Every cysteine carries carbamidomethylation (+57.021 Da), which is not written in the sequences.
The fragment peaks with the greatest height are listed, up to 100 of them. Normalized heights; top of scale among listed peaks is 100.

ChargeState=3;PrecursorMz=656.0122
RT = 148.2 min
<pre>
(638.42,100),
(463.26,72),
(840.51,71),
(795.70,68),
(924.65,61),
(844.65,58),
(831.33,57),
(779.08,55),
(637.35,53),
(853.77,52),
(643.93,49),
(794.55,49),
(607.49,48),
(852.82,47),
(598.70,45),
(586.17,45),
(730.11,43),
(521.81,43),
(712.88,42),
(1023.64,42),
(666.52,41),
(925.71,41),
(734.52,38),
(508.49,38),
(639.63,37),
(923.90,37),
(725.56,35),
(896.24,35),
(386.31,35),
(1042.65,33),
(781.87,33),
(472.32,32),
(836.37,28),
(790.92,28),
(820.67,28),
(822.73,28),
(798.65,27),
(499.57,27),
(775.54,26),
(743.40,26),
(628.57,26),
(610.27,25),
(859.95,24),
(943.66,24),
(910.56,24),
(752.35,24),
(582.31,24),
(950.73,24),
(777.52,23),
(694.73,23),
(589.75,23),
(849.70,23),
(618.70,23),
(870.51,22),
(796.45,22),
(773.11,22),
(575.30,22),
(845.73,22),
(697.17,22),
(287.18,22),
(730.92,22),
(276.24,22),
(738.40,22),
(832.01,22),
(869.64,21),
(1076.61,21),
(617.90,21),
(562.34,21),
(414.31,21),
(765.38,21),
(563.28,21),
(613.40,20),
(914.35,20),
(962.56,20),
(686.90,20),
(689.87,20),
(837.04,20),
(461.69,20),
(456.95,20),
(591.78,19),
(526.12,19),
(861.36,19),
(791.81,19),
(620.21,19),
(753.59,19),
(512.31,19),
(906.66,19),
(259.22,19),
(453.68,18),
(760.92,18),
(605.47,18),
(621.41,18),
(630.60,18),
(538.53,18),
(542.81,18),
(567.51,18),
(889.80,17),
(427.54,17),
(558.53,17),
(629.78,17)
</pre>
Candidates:
1. [+26.0157]-LFVIGGGDSAVEEGTFLTK: 65%
Measured neutral mass: 1965.015 Da
Fragment ions:
- b3, 386.31
- b10 2+, 472.32
- b4, 499.57
- y4, 508.49
- b11 2+, 521.81
- b5-H2O, 538.53
- y6, 666.52
- b15 2+, 730.11
- y15 2+, 734.52
- y7-H2O, 777.52
- b16-H2O 2+, 794.55
- y7, 795.70
- y17 2+, 840.51
- b18 2+, 910.56
- y18 2+, 914.35
- y8, 924.65
- y8 isotope, 925.71
- b10, 943.66
- y9, 1023.64
- b11, 1042.65

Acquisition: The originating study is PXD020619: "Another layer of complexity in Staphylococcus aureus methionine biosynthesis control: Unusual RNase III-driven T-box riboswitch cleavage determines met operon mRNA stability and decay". Sample from Staphylococcus aureus subsp. aureus str. Newman. Cleavage enzyme: trypsin. These are CID spectra. Fragment tolerance: 0.5 m/z.